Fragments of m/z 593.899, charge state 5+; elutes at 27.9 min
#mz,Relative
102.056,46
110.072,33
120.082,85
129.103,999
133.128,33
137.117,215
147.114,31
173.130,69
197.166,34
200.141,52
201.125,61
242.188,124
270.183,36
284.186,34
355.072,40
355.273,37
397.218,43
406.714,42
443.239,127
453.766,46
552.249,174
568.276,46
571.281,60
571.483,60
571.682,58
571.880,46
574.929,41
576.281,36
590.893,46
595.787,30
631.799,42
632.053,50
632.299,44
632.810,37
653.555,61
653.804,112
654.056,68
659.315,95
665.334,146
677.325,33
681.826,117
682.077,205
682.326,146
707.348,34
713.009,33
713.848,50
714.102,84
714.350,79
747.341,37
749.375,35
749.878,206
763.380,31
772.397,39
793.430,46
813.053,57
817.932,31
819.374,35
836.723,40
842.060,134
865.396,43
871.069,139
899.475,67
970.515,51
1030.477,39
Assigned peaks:
m/z 129.103: y1-H2O
m/z 552.249: y5
m/z 682.326: y12-NH3(2+) 13C
m/z 665.334: y6
m/z 871.069: y23(3+)
m/z 842.060: y22(3+)
m/z 242.188: b2
m/z 681.826: y12-NH3(2+)
m/z 571.281: y25(5+)
m/z 571.483: y25(5+) 13C
m/z 571.682: y25(5+) 13C2
m/z 813.053: y21(3+)
m/z 793.430: y7
m/z 453.766: y8(2+)
m/z 102.056: E immonium
m/z 571.880: y25(5+) 13C3
m/z 397.218: y7(2+)
m/z 406.714: b8-NH3(2+)
m/z 1030.477: b18(2+)
m/z 355.273: b3
m/z 819.374: y14(2+)
m/z 713.009: y18(3+)
m/z 147.114: y1
Match: LKLSSGNEENKKEEDNDEIKIGTSC[Carbamidomethyl]K
Est. probability: 90%
Mods: carbamidomethylation on C25 | Chemical formula: C121H205N35O49S | Matched intensity: 51% | Bond coverage: 12 of 25 | Source protein: Cysteine and histidine-rich domain-containing protein 1 (CHORDC1, Q9UHD1) | Taxon: Homo sapiens | Residues the ladder does not order: G6-E8, E9-K12, E13-E18, G22-C25

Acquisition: Source species: Homo sapiens. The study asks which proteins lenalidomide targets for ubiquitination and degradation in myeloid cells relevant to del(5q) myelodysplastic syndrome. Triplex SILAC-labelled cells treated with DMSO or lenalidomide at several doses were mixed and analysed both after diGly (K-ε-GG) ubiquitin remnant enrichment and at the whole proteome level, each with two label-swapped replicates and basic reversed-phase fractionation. Proteolytic enzyme: trypsin. Fragment ions were generated by HCD.